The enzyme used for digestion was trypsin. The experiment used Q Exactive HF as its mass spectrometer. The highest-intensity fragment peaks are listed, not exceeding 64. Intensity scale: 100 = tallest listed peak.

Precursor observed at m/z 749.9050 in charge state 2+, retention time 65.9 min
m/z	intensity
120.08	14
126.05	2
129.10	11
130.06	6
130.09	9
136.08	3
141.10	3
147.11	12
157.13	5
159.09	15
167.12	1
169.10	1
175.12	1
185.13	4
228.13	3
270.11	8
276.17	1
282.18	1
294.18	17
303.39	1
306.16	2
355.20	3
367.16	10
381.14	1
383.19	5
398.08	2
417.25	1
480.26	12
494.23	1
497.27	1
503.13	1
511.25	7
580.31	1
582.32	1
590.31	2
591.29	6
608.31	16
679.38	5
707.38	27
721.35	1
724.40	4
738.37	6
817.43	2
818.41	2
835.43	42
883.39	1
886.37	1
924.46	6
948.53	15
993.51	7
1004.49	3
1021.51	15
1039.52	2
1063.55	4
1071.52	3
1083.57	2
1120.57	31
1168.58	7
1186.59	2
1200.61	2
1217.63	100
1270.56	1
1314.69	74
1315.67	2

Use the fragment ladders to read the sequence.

Precursor record: m/z 749.9050 | charge 2+ | neutral mass 1497.795 Da.

y ladder (C-terminus first), start = water + proton (19.018):
y1 147.11: +128.09 = K
y2 294.18: +147.07 = F
y3 480.26: +186.08 = W
y5 707.38: +227.12 = a gap, perhaps A + R, or L/I + N, or Q + V
y6 835.43: +128.05 = Q
y7 948.53: +113.10 = L/I
y8 1063.55: +115.02 = D
y9 1120.57: +57.02 = G
y10 1217.63: +97.06 = P
y11 1314.69: +97.06 = P
From the end of the y ladder to the whole peptide (MH+): 184.11 = a gap, perhaps A + L/I

In the b series, reading runs from the N-terminus and begins at a proton (1.007):
b2 185.13: +184.12 = a gap, perhaps A + L/I
b3 282.18: +97.05 = P

The steps fix <gap 184.12>PPGDLQ<gap 227.12>WFK, where a mass stands for residues that they leave open. Leu and Ile weigh the same, so both are written L.

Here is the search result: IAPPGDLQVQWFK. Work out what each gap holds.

The gap of 184.12 is IA, calculated 184.121.
The gap of 227.12 is VQ, calculated 227.127.
Peptide mass: 1497.798 Da (calculated).

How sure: 0.99
Fragment assignments: {"147.11": "y1+", "294.18": "y2+", "480.26": "y3+", "707.38": "y5+", "835.43": "y6+", "948.53": "y7+", "1063.55": "y8+", "1120.57": "y9+", "1217.63": "y10+", "1314.69": "y11+", "185.13": "b2+", "282.18": "b3+", "129.10": "y1-H2O+", "130.09": "y1-NH3+", "276.17": "y2-H2O+", "590.31": "y4-H2O+", "591.29": "y4-NH3+", "818.41": "y6-NH3+", "1200.61": "y10-NH3+", "167.12": "b2-H2O+", "157.13": "a2+", "141.10": "internal AP-CO", "169.10": "internal AP", "228.13": "internal QV", "270.11": "internal PGD", "367.16": "internal PPGD", "383.19": "internal PGDL", "511.25": "internal PGDLQ", "608.31": "internal PPGDLQ", "120.08": "immonium F", "159.09": "immonium W"}